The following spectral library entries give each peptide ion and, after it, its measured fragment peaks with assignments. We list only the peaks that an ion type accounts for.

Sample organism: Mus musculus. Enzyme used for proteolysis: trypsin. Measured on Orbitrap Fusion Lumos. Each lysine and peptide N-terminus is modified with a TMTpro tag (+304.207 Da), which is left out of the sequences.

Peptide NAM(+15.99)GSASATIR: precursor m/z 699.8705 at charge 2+
175.119 1000 (y1) / 271.176 131 (y2-NH3) / 288.204 120 (y2) / 305.215 444 (cleaved tag) / 372.225 190 (y3-NH3) /
391.263 606 (a1) / 419.258 482 (b1) / 460.288 131 (y4) / 462.299 90 (a2) / 490.295 313 (b2) /
530.294 84 (y5-NH3) / 573.332 158 (b3-CH4SO) / 618.356 234 (y6) / 717.387 137 (b5-CH4SO) / 762.411 495 (y8) /
781.385 94 (b5) / 788.421 86 (b6-CH4SO) / 845.446 217 (y9-CH4SO) / 852.419 93 (b6) / 916.486 247 (y10-CH4SO) /
946.492 124 (b8-CH4SO) / 1093.530 95 (b9-H2O) / 1111.537 84 (b9)
Assignment confidence: confident

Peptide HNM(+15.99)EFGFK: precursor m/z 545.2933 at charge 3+
110.071 49 (immonium H) / 120.080 192 (immonium F) / 262.085 53 (int(NM(+15.99))) / 299.698 29 (y2^2) / 305.214 141 (cleaved tag) /
343.173 30 (b3-H2O^2) / 391.129 30 (int(NM(+15.99)E)) / 414.278 126 (a1) / 442.273 536 (b1) / 451.319 519 (y1) /
528.320 87 (a2) / 556.315 1000 (b2) / 598.388 233 (y2) / 639.352 305 (b3-CH4SO) / 655.409 595 (y3) /
703.351 448 (b3) / 768.395 212 (b4-CH4SO) / 802.476 233 (y4) / 804.399 147 (a4) / 815.368 73 (b4-NH3) /
832.393 401 (b4) / 913.511 39 (y5-H2O) / 931.529 100 (y5) / 951.467 36 (a5) / 972.483 42 (b6-CH4SO) /
979.462 44 (b5) / 1036.484 43 (b6)
Assignment confidence: confident

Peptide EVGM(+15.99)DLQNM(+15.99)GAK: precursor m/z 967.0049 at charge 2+
305.214 340 (cleaved tag) / 406.262 207 (a1) / 434.257 1000 (b1) / 451.320 712 (y1) / 505.331 319 (a2) /
522.358 195 (y2) / 533.326 481 (b2) / 579.378 486 (y3) / 590.348 249 (b3) / 662.416 293 (y4-CH4SO) /
673.385 72 (b4-CH4SO) / 726.416 89 (y4) / 776.460 282 (y5-CH4SO) / 788.412 493 (b5-CH4SO) / 840.459 133 (y5) /
852.411 180 (b5) / 901.496 191 (b6-CH4SO) / 935.006 85 (p-CH4SO^2) / 1017.602 176 (y7-CH4SO) / 1029.556 207 (b7-CH4SO) /
1093.556 82 (b7) / 1132.630 80 (y8-CH4SO) / 1143.599 174 (b8-CH4SO) / 1336.681 104 (y10-CH4SO)
Assignment confidence: confident

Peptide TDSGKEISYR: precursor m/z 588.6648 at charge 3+
136.075 139 (immonium Y) / 158.092 145 (y1-NH3) / 175.118 677 (y1) / 305.214 200 (cleaved tag) / 321.155 138 (y2-NH3) /
338.181 122 (y2) / 406.261 154 (b1) / 408.187 125 (y3-NH3) / 425.213 185 (y3) / 521.288 686 (b2) /
538.297 566 (y4) / 608.319 67 (b3) / 613.345 99 (y8-H2O^2) / 665.341 63 (b4) / 667.339 102 (y5) /
1097.642 303 (b5) / 1156.662 78 (y7) / 1198.691 84 (a6) / 1226.686 841 (b6) / 1243.694 1000 (y8) /
1311.772 98 (a7) / 1339.769 212 (b7) / 1358.721 239 (y9) / 1408.790 154 (b8-H2O) / 1426.800 210 (b8)
Assignment confidence: confident

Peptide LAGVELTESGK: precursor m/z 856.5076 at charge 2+
305.214 940 (cleaved tag) / 390.303 463 (a1) / 418.298 1000 (b1) / 451.320 686 (y1) / 489.336 419 (b2) /
508.341 353 (y2) / 546.357 455 (b3) / 595.374 362 (y3) / 617.429 217 (a4) / 645.426 409 (b4) /
724.416 349 (y4) / 774.469 430 (b5) / 825.466 341 (y5) / 887.551 217 (b6) / 1067.582 171 (y7) /
1205.679 213 (y9-H2O)
Assignment confidence: confident